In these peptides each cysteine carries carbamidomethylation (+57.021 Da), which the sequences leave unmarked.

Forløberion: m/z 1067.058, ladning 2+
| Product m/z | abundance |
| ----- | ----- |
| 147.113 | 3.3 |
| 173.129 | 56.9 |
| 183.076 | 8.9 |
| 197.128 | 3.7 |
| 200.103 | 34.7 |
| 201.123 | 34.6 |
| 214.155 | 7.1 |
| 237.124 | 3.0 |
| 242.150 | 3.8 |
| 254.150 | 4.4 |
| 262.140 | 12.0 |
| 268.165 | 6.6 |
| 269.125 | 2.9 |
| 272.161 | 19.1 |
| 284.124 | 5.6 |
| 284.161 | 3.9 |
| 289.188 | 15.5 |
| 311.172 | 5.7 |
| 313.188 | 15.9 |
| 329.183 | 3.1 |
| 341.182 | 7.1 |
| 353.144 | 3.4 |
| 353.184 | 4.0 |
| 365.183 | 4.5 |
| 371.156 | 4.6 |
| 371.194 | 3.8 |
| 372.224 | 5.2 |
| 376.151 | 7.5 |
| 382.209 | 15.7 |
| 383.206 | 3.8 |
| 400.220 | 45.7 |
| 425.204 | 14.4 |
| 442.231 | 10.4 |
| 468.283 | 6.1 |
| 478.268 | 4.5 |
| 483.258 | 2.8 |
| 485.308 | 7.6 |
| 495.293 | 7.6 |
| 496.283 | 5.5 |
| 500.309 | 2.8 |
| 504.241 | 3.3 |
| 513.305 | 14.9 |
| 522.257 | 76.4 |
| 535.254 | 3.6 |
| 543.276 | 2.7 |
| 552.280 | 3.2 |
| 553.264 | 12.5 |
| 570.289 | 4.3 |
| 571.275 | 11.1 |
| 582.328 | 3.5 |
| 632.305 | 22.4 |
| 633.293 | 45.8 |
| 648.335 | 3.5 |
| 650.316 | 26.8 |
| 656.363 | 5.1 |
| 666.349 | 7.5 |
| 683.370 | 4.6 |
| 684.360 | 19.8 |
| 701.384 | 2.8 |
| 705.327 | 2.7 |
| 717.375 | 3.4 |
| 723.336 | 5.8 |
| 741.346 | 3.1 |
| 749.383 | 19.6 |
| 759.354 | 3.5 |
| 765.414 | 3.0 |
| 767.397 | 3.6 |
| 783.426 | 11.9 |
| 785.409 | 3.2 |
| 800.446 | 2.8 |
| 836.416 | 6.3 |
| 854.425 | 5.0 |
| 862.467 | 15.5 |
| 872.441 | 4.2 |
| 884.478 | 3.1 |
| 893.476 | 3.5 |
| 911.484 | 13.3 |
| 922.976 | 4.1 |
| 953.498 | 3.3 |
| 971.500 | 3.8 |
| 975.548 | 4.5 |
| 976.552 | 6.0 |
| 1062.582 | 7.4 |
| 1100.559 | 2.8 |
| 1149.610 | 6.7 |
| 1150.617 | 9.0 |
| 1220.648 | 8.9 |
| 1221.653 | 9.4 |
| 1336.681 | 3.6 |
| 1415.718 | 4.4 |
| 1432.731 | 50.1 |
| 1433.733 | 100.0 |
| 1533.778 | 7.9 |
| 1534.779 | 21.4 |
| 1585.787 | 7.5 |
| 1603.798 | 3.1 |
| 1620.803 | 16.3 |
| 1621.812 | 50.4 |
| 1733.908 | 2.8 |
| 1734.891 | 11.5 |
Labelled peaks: 147.113 [y1 +K] | 262.140 [y2 +D] | 425.204 [y3 +Y] | 522.257 [y4 +P] | 650.316 [y5 +Q] | 749.383 [y6 +V] | 862.467 [y7 +L] | 975.548 [y8 +L] | 1062.582 [y9 +S] | 1149.610 [y10 +S] | 1220.648 [y11 +A] | 1432.731 [y13 +PD] | 1533.778 [y14 +T] | 767.397 [y14^2] | 1620.803 [y15 +S] | 1733.908 [y16 +I] | 201.123 [b2 +SI] | 272.161 [b3 +A] | 400.220 [b4 +Q] | 513.305 [b5 +I] | 701.384 [b7 +ST] | 504.241 [y4-H2O] | 632.305 [y5-H2O] | 633.293 [y5-NH3] | 1415.718 [y13-NH3] | 1603.798 [y15-NH3] | 922.976 [y17-NH3^2] | 254.150 [b3-H2O] | 382.209 [b4-H2O] | 495.293 [b5-H2O] | 496.283 [b5-NH3] | 582.328 [b6-H2O] | 683.370 [b7-H2O] | 684.360 [b7-NH3] | 173.129 [a2] | 372.224 [a4] | 485.308 [a5] | 200.103 [internal AQ] | 214.155 [internal QI-CO] | 242.150 [internal QI] | 284.124 [internal PDA] | 311.172 [internal QIS-H2O] | 313.188 [internal IAQ] | 329.183 [internal QIS] | 371.156 [internal PDAS] | 376.151 [internal PYD] | 571.275 [internal PDASSL] | 1150.617 [y10+i] | 1221.653 [y11+i]
Candidate peptides:
1) SIAQISTPDASSLLVQPYDK (confident, 99%)
Calculated mass: 2132.1001 Da
Cleavages seen: 17 of 19
Source protein: Ribosome-recycling factor, chloroplastic (KIW84_061683, A0A9D4W348)
Protein's organism: Pisum sativum
Order taken from the database: S1-I2, P8-D9

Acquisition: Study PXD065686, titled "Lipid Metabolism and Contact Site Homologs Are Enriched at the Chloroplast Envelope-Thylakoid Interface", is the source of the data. Source organism: Lathyrus oleraceus. The sample: material: chloroplast membrane fraction; extract: sucrose gradient membrane fraction, in-gel tryptic digest. The protease used was trypsin. The instrument was Orbitrap Eclipse.